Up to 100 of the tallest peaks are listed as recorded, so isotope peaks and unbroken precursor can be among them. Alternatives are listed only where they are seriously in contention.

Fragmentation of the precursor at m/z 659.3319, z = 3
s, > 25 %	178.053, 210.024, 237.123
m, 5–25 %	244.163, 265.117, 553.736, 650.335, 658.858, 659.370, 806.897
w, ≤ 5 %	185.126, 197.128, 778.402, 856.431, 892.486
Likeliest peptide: TYVGQVGAYHAQLDASAPK 0.60; else something else 0.40
Measured neutral mass: 1974.974 Da
Peak assignments:
a2	237.123
y2	244.163
b2	265.117
y15^2+	778.402
y16^2+	806.897
y17^2+	856.431

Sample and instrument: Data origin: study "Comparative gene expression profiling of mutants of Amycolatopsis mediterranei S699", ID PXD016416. The sample under study is from Amycolatopsis mediterranei S699. Proteome profiling compares wild type Amycolatopsis mediterranei S699 with the mutant DCO#34, which produces 24-desmethylrifamycin B, at 42 h and 96 h of growth to study how rifamycin and its analog are made. A strain that does not produce the analog serves as negative control. Conditions of this sample: material: cells. Proteolysis: trypsin. The experiment used Q Exactive as its mass spectrometer.